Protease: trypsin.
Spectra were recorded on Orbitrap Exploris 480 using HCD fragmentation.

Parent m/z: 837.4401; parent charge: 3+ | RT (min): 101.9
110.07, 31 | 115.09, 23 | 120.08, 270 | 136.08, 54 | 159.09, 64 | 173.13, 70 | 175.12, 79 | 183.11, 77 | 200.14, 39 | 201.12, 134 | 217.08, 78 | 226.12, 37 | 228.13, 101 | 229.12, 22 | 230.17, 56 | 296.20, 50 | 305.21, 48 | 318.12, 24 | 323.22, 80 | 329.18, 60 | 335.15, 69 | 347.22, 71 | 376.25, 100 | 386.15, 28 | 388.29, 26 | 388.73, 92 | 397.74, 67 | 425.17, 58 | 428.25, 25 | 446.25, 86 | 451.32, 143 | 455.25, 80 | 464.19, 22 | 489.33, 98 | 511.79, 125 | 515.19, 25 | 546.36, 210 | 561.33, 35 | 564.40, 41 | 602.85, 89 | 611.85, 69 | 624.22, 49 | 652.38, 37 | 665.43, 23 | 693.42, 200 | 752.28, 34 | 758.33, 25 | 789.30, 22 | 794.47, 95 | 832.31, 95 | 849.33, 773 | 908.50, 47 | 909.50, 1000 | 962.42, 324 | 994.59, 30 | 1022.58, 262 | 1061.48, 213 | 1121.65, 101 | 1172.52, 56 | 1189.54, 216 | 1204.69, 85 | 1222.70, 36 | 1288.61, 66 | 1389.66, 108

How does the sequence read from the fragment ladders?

From precursor m/z 837.4401 and charge 3+, the neutral mass comes to 2509.298 Da.

y ladder from the C-terminus, baseline water + proton = 19.018:
y1 175.12: +156.10 = R
y2 335.15: +160.03 = C(+57.02)
y3 464.19: +129.04 = E
y4 624.22: +160.03 = C(+57.02)
y5 752.28: +128.06 = Q
y6 849.33: +97.05 = P
y7 962.42: +113.09 = L/I
y8 1061.48: +99.06 = V
y9 1189.54: +128.06 = Q
y10 1288.61: +99.07 = V
y11 1389.66: +101.05 = T
Interval from the last y ion to the full peptide (MH+): 1120.65 = a stretch that the mass alone does not identify

b-ion ladder, read starting at the N-terminus, from a single proton (1.007):
b1 376.25: +375.24 = A with the terminal +304.21
b2 489.33: +113.08 = L/I
b3 546.36: +57.03 = G
b4 693.42: +147.06 = F
b5 794.47: +101.05 = T
b6 909.50: +115.03 = D
b7 1022.58: +113.08 = L/I
b8 1121.65: +99.07 = V
b9 1222.70: +101.05 = T

Result: (+304.21)-ALGFTDIVTVQVLPQC(+57.02)EC(+57.02)R, 2509.299 Da (calculated). The ladders do not distinguish L from I.

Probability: 99%
Assignments:
120.08: immonium F
173.13: int(VT-CO)
175.12: y1
183.11: int(VT-H2O)
200.14: int(VQ-CO)
201.12: int(VT)
217.08: int(TD)
226.12: int(PQ)
228.13: int(VQ)
229.12: int(DI)
305.21: cleaved tag
318.12: y2-NH3
329.18: int(TVQ)
335.15: y2
376.25: b1
386.15: int(PQC(+57.02))
425.17: y6²⁺
428.25: int(VTVQ)
464.19: y3
489.33: b2
515.19: int(PQC(+57.02)E)
546.36: b3
624.22: y4
665.43: a4
693.42: b4
752.28: y5
794.47: b5
832.31: y6-NH3
849.33: y6
909.50: b6
962.42: y7
994.59: a7
1022.58: b7
1061.48: y8
1121.65: b8
1172.52: y9-NH3
1189.54: y9
1204.69: b9-H2O
1222.70: b9
1288.61: y10
1389.66: y11